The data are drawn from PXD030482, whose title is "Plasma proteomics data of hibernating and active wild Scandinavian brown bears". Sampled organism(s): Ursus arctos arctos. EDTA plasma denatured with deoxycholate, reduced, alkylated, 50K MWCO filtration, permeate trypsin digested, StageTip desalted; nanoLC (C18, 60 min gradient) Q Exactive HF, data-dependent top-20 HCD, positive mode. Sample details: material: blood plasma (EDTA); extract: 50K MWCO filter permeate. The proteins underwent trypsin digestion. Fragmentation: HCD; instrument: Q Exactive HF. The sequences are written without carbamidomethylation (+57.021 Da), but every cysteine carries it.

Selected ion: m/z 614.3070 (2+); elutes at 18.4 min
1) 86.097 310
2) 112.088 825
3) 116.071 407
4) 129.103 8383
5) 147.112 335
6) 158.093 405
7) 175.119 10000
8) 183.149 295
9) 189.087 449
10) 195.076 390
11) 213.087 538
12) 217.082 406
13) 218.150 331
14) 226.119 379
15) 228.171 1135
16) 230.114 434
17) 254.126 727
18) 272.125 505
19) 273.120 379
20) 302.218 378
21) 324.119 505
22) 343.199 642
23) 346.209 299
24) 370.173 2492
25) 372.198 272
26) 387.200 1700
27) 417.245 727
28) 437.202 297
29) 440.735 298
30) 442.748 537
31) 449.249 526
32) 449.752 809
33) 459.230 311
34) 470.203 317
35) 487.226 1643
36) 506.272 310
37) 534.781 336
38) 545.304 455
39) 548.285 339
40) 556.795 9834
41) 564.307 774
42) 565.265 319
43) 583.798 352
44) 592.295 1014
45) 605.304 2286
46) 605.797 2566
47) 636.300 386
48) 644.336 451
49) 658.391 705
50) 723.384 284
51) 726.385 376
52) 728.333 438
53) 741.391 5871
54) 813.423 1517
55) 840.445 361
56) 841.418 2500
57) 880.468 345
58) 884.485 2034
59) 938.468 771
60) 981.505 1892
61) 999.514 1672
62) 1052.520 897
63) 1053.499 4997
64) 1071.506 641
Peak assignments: immonium L/I 86.097; immonium R-NH3 112.088; y1-NH3 158.093; y1 175.119; a2 189.087; internal-PD 213.087; b2 217.082; y2-NH3 273.120; y3-NH3 370.173; y3 387.200; y8-NH3(2+) 440.735; y8(2+) 449.249; a4 459.230; b4-NH3 470.203; b4 487.226; y9(2+) 506.272; precursor-H2O(2+) 605.304; precursor-NH3(2+) 605.797; y6 644.336; y7-H2O 723.384; b7 728.333; y7 741.391; a8 813.423; b8 841.418; y8-NH3 880.468; b9 938.468; b10 1053.499
First choice: TDNRPSGIPDR - 80%; else DTNRPSGIPDR - 20%
The peaks leave doubt about the order of one residue pair.